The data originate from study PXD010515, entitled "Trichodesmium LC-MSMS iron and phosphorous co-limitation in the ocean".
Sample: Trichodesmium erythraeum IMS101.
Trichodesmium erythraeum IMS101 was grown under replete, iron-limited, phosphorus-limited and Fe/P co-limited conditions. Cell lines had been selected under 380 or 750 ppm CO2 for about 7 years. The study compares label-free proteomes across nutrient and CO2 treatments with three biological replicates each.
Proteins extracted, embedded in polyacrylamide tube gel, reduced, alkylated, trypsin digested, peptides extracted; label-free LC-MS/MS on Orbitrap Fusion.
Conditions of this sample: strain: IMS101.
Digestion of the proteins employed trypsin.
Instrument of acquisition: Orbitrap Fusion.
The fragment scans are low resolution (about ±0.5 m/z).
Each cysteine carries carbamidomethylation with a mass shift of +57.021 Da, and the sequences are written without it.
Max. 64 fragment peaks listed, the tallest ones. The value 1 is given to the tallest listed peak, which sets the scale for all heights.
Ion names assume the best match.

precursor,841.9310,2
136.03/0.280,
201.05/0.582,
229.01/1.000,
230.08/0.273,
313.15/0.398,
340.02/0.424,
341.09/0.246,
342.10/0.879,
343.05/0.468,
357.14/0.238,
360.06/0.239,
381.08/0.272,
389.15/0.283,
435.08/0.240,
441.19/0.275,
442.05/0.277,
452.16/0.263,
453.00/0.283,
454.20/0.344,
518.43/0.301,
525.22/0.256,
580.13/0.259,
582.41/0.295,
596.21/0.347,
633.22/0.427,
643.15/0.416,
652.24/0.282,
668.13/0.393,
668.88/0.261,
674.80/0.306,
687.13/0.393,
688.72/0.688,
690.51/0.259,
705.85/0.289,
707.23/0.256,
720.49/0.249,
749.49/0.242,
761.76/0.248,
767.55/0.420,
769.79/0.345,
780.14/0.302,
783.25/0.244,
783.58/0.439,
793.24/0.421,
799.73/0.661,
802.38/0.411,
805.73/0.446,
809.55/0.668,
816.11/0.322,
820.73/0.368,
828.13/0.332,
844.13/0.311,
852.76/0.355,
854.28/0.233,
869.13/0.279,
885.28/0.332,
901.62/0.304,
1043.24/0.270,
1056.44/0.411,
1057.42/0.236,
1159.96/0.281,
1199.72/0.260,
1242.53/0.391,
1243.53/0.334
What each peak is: {"y(3)": 381.08, "y(7)": 783.25, "y(10)": 1056.44, "y(11)": 1242.53, "y(14)++": 793.24, "b(2)": 229.01, "b(3)": 342.10, "b(4)": 441.19, "b(13)++": 720.49, "y(6)-H2O": 652.24, "a(2)": 201.05, "y(10) 13C": 1057.42, "y(11) 13C": 1243.53}
Top hit: PMIVWTATLSSDHPK - 0.99
Formula: C76H119N19O22S
Precursor error: -1.4 ppm
Intensity explained: 24%
Backbone bonds with an ion: 8 of 14
Source protein: Uncharacterized protein (Tery_2900, Q110K6)
Residues: 88-102
Species: Trichodesmium erythraeum
Neutral mass: 1681.847 Da
Stretches of unproven order: T6-T8, L9-D12, P14-K15